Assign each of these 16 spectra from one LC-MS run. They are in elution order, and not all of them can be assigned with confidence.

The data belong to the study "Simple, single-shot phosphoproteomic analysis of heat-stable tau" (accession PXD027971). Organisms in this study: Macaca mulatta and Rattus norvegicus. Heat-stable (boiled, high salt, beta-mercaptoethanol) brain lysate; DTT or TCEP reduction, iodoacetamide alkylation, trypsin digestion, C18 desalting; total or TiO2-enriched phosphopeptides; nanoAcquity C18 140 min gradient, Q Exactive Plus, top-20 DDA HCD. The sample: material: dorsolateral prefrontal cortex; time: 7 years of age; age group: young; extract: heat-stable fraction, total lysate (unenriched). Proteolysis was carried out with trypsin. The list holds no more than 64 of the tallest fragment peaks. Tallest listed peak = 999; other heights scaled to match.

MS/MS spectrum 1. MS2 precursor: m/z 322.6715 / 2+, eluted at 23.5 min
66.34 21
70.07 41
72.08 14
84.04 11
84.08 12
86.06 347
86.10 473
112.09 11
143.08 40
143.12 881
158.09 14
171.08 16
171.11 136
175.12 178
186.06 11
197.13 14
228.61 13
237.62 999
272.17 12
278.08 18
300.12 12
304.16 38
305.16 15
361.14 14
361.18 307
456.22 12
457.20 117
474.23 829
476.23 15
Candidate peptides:
* AANPSGK | 60%
What each peak is:
ion	m/z
P immonium	70.07
K-NH3 immonium	84.08
b2	143.08

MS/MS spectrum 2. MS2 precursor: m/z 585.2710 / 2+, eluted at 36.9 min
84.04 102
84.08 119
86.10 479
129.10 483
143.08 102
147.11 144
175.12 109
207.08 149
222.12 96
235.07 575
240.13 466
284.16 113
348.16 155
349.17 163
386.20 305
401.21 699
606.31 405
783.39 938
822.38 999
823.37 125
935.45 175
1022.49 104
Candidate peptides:
* M(ox)SISEGTVSDK | 99%
What each peak is:
ion	m/z
E-H2O immonium	84.04
K-NH3 immonium	84.08
L/I immonium	86.10
y1-H2O	129.10
y1	147.11
a2	207.08
b2	235.07
b3-CH4SO	284.16
b3	348.16
y3	349.17
y6	606.31
y8	822.38
y9	935.45
y10	1022.49

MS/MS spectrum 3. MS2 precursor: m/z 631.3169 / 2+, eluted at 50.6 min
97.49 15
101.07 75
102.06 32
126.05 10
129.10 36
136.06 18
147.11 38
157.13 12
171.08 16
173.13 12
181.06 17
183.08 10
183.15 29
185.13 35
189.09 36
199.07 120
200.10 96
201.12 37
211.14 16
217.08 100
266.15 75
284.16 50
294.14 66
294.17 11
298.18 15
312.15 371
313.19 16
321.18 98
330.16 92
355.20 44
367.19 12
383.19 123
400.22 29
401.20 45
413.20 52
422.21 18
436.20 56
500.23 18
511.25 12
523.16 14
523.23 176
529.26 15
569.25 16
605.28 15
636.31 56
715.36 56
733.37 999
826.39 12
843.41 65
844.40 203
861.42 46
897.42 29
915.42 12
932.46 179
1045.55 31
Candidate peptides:
* ESLAQPISDSSK | 99%
What each peak is:
ion	m/z
Q immonium	101.07
a1	102.06
y1-H2O	129.10
y1	147.11
int LA-CO	157.13
int SL-CO	173.13
int PI-CO	183.15
int LA	185.13
a2	189.09
b2-H2O	199.07
int AQ	200.10
int SL	201.12
int PI	211.14
b2	217.08
int PIS	298.18
b3-H2O	312.15
int LAQ	313.19
y3	321.18
b3	330.16
y7^2	367.19
b4-H2O	383.19
int SLAQ	400.22
b4	401.20
int PISD	413.20
y8-H2O^2	422.21
y4	436.20
int PISDS	500.23
b5-H2O	511.25
y5	523.23
b5	529.26
y6	636.31
y7-H2O	715.36
y7	733.37
y8-H2O	843.41
y8-NH3	844.40
y8	861.42
y9	932.46
y10	1045.55

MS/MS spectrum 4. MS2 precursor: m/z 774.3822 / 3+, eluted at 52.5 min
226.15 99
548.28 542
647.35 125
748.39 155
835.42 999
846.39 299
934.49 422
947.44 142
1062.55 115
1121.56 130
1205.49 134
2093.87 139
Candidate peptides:
* KGALEAENSNSSAQVSTVGQTSR | 90%
What each peak is:
ion	m/z
y5	548.28
y6	647.35
y7	748.39
y8	835.42
y9	934.49
y10	1062.55

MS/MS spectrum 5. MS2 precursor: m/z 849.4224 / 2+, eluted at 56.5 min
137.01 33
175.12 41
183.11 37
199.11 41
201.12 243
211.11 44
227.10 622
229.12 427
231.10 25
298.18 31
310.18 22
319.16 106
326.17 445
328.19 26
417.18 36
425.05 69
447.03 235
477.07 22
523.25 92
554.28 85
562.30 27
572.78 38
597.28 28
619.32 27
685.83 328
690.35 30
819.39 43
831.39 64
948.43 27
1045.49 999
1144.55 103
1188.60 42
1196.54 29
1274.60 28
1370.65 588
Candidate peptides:
* EVVPEVPEEQGSKDR | 99%
What each peak is:
ion	m/z
y1	175.12
int PE-CO	199.11
a2	201.12
b2-H2O	211.11
int PE	227.10
b2	229.12
b3-H2O	310.18
int VPE	326.17
b3	328.19
y9^2	523.25
b5	554.28
y5	562.30
y10^2	572.78
y12^2	685.83
y6	690.35
y7	819.39
y8	948.43
y9	1045.49
y10	1144.55
y12	1370.65

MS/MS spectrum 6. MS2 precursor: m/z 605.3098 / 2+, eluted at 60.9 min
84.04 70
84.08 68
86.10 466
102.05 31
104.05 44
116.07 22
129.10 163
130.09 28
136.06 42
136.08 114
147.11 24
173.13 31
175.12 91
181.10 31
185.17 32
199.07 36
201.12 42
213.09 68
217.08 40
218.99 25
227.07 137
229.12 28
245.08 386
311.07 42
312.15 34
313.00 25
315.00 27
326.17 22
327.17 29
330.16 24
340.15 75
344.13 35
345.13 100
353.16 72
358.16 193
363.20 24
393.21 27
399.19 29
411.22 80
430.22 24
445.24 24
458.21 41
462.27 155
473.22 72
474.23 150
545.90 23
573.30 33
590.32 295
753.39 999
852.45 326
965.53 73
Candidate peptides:
* EDLVYQSTVR | 99%
What each peak is:
ion	m/z
E-H2O immonium	84.04
L/I immonium	86.10
a1	102.05
Y immonium	136.08
int TV-CO	173.13
y1	175.12
int TV	201.12
a2	217.08
b2-H2O	227.07
int DL	229.12
b2	245.08
a3	330.16
b3-H2O	340.15
b3	358.16
y4-NH3	445.24
y4	462.27
y5-NH3	573.30
y5	590.32
y6	753.39
y7	852.45
y8	965.53

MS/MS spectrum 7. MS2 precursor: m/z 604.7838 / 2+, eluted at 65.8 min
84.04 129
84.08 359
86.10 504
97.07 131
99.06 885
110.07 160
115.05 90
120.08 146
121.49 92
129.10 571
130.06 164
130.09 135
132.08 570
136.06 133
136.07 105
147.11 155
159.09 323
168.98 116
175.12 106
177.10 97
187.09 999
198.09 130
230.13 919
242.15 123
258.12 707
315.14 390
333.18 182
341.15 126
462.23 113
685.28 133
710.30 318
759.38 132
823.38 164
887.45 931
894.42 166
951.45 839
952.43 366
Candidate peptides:
* AWGAIM(ox)TEADK | 99%
Protein's organism: Macaca mulatta
What each peak is:
ion	m/z
E-H2O immonium	84.04
K-NH3 immonium	84.08
L/I immonium	86.10
y1-H2O	129.10
y1-NH3	130.09
y1	147.11
W immonium	159.09
a2	230.13
int GAI	242.15
b2	258.12
b3	315.14
y3	333.18
y4	462.23
y6	710.30
y7-CH4SO	759.38
y7	823.38
y9-CH4SO	887.45
y8	894.42
y9	951.45

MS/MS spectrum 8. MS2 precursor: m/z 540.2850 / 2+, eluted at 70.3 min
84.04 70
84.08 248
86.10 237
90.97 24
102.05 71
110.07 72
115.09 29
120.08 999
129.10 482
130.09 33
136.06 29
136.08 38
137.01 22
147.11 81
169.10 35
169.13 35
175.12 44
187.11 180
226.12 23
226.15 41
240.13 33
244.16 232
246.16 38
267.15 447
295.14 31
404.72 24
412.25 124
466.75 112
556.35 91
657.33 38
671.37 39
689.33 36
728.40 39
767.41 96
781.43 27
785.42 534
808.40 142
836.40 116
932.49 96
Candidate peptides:
* FFGGDRGVPK | 99%
What each peak is:
ion	m/z
K-NH3 immonium	84.08
F immonium	120.08
y1-H2O	129.10
y1-NH3	130.09
y1	147.11
y2-H2O	226.15
y2	244.16
a2	267.15
b2	295.14
y9^2	466.75
y5	556.35
y6	671.37
y7	728.40
y8-H2O	767.41
y8	785.42
a8	808.40
b8	836.40
y9	932.49

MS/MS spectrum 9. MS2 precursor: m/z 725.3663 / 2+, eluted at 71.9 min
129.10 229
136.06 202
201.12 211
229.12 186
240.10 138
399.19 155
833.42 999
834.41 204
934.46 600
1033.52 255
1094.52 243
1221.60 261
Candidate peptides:
* VESTVTPESTIMR | 90%
What each peak is:
ion	m/z
a2	201.12
b2	229.12
b4-H2O	399.19
y7	833.42
y8	934.46
y9	1033.52
y11	1221.60

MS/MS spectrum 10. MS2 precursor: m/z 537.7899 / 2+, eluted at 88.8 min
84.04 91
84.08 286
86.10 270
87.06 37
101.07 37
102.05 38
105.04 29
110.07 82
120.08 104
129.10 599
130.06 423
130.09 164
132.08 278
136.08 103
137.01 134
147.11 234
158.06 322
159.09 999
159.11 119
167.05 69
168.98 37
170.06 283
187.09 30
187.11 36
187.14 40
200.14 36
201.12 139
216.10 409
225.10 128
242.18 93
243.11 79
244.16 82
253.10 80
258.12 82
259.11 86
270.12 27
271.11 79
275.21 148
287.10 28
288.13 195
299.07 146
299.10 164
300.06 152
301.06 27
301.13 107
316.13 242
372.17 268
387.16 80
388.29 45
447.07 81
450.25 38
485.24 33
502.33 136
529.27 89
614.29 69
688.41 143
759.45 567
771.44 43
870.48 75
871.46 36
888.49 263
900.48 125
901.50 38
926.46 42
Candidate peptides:
* WEAWNLKK | 99%
What each peak is:
ion	m/z
E-H2O immonium	84.04
K-NH3 immonium	84.08
L/I immonium	86.10
N immonium	87.06
E immonium	102.05
y1-H2O	129.10
y1-NH3	130.09
y1	147.11
W immonium	159.09
y2	275.21
a2	288.13
b2	316.13
int AWN	372.17
b3	387.16
y3	388.29
int AWNL	485.24
y4	502.33
prec-NH3^2	529.27
y5	688.41
y6	759.45
y7-H2O	870.48
y7-NH3	871.46
y7	888.49

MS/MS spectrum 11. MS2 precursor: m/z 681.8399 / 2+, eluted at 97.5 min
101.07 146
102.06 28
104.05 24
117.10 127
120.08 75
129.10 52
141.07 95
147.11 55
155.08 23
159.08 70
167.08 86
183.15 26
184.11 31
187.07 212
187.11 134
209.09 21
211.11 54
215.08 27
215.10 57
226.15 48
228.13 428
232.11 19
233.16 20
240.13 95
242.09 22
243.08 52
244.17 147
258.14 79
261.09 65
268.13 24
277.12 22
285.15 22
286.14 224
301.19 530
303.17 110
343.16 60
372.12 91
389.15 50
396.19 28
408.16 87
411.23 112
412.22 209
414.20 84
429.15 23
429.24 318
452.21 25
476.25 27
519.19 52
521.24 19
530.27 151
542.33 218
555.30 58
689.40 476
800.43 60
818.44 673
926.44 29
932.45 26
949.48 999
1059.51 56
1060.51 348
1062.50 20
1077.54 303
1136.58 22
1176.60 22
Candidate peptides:
* ADVQMEFIQGPK | 99%
What each peak is:
ion	m/z
Q immonium	101.07
E immonium	102.06
M immonium	104.05
F immonium	120.08
y1-H2O	129.10
y1	147.11
int GP	155.08
a2	159.08
b2	187.07
int DV-CO	187.11
int DV	215.10
y2-H2O	226.15
int VQ	228.13
int ME-H2O	243.08
y2	244.17
a3	258.14
int ME	261.09
b3-H2O	268.13
int EF	277.12
b3	286.14
y3	301.19
int DVQ	343.16
int QME	389.15
b4-H2O	396.19
int MEF	408.16
y4-H2O	411.23
y4-NH3	412.22
b4	414.20
y4	429.24
int MEFI	521.24
y9-H2O^2	530.27
y5	542.33
y6	689.40
y7-H2O	800.43
y7	818.44
y8-NH3	932.45
y8	949.48
y9-NH3	1060.51
b9	1062.50
y9	1077.54
y10	1176.60

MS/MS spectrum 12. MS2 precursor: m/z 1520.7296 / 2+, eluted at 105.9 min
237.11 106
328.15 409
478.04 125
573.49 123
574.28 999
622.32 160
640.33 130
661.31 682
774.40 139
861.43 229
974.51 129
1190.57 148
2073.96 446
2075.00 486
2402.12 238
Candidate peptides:
* AGLAPETPETPAGASETAQATDLSLSPGGESK | 90%
What each peak is:
ion	m/z
int PET	328.15
y6	574.28
b7-H2O	622.32
b7	640.33
y7	661.31
y8	774.40
y9	861.43
y10	974.51
y12	1190.57
y22	2073.96

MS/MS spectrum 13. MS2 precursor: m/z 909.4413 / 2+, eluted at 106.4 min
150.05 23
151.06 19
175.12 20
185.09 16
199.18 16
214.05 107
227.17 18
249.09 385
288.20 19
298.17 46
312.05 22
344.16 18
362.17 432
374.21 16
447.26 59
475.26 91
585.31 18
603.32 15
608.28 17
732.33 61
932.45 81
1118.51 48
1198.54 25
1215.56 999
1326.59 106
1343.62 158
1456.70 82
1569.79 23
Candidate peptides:
* TM(ox)LLQPGESLGSYSYR | 99%
What each peak is:
ion	m/z
y1	175.12
b2-CH4SO	185.09
int LL-CO	199.18
int LL	227.17
b2	249.09
b3-CH4SO	298.17
b3-H2O	344.16
b3	362.17
int M(ox)LL	374.21
a4	447.26
b4	475.26
b5-H2O	585.31
b5	603.32
y11^2	608.28
y6	732.33
y8	932.45
y10	1118.51
y11-NH3	1198.54
y11	1215.56
y12-NH3	1326.59
y12	1343.62
y13	1456.70
y14	1569.79

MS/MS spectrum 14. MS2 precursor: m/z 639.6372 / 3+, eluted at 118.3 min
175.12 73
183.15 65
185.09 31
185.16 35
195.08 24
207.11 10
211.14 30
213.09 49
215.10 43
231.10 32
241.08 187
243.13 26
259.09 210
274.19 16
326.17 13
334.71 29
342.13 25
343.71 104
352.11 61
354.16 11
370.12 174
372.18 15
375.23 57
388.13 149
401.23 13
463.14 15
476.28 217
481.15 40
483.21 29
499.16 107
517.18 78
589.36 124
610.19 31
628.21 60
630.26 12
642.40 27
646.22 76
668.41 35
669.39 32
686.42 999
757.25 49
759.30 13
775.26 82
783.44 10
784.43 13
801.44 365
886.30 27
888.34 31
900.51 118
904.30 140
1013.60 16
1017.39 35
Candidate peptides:
* EEEEEEELVDPLTTVR | 99%
What each peak is:
ion	m/z
y1	175.12
int PL-CO	183.15
int DP-CO	185.09
int PL	211.14
int DP	213.09
int VD	215.10
a2	231.10
b2-H2O	241.08
int EL	243.13
b2	259.09
y2	274.19
int DPL	326.17
y6-H2O^2	334.71
y6^2	343.71
b3-H2O	370.12
y3	375.23
b3	388.13
y7^2	401.23
y4	476.28
b4-H2O	499.16
b4	517.18
y5	589.36
b5-H2O	628.21
b5	646.22
y6-H2O	668.41
y6-NH3	669.39
y6	686.42
b6-H2O	757.25
b6	775.26
y7-H2O	783.44
y7	801.44
b7-H2O	886.30
y8	900.51
b7	904.30
y9	1013.60
b8	1017.39

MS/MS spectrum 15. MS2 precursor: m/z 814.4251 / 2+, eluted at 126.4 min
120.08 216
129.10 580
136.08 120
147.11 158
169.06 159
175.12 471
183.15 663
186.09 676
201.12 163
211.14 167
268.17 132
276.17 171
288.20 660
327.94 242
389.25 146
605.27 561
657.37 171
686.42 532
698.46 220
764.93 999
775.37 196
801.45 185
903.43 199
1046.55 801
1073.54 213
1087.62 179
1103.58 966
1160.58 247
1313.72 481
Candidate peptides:
* GQEPIGPSALQFDLR | 90%
Protein's organism: Macaca mulatta
What each peak is:
ion	m/z
F immonium	120.08
b2-NH3	169.06
y1	175.12
int PI-CO	183.15
b2	186.09
int PI	211.14
int PIG	268.17
y2	288.20
y9	1046.55
y10	1103.58
y12	1313.72

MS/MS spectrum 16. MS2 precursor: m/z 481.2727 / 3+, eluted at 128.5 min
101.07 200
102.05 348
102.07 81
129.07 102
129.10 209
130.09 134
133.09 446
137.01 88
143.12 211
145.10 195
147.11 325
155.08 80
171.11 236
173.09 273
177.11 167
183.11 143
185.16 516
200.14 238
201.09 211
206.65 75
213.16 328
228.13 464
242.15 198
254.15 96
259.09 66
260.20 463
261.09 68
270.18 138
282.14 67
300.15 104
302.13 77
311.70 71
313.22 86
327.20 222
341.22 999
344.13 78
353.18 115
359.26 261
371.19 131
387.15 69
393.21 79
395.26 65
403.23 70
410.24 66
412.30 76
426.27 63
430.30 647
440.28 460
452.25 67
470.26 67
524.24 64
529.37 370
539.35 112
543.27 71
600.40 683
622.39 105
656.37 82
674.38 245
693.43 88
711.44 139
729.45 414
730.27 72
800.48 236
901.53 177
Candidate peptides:
* QNLGELIGTLNAAK | 90%
What each peak is:
ion	m/z
a1	101.07
E immonium	102.05
y1-H2O	129.10
y1-NH3	130.09
y3^2	145.10
y1	147.11
y2-H2O	200.14
y4	403.23
b5-H2O	524.24
y7-H2O	656.37
y7	674.38
Probably mixed in: IVQVVTAEAVAVLK (3+), giving b2 213.16, y2 260.20, b3 341.22, y3 359.26, y4 430.30, b4 440.28, y5 529.37, b5 539.35, y6 600.40, b7 711.44, y7 729.45, y8 800.48, y9 901.53